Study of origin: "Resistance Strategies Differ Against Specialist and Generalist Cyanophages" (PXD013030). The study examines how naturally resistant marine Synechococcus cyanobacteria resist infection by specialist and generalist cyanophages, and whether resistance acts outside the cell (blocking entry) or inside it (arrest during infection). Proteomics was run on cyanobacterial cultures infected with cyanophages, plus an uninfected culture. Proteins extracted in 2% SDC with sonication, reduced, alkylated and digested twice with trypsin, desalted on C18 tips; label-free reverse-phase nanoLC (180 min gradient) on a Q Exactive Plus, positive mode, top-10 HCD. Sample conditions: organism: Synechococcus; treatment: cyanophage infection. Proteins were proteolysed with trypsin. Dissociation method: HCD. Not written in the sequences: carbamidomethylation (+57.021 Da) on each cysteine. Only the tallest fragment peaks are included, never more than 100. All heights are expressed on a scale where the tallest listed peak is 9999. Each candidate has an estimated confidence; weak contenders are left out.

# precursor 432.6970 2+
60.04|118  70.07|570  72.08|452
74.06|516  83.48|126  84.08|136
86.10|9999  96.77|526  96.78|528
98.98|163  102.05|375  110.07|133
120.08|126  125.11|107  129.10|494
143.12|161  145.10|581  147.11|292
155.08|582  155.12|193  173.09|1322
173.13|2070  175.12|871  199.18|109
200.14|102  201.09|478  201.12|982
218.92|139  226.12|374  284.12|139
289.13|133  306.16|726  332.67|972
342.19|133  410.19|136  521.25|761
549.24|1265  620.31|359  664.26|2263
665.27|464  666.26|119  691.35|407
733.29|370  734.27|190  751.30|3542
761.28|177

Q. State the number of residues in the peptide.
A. Peptide length = 7 residues.

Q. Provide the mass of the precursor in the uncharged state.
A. Neutral mass = 2 × (m/z − 1.00728) = 863.379 Da.

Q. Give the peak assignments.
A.
60.04: S immonium
86.10: L/I immonium
102.05: E immonium
173.13: a2
175.12: y1
201.12: b2
289.13: y2-NH3
306.16: y2
549.24: y4
733.29: y6-H2O
734.27: y6-NH3
751.30: y6

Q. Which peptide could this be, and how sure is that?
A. LSDNEMR [0.95]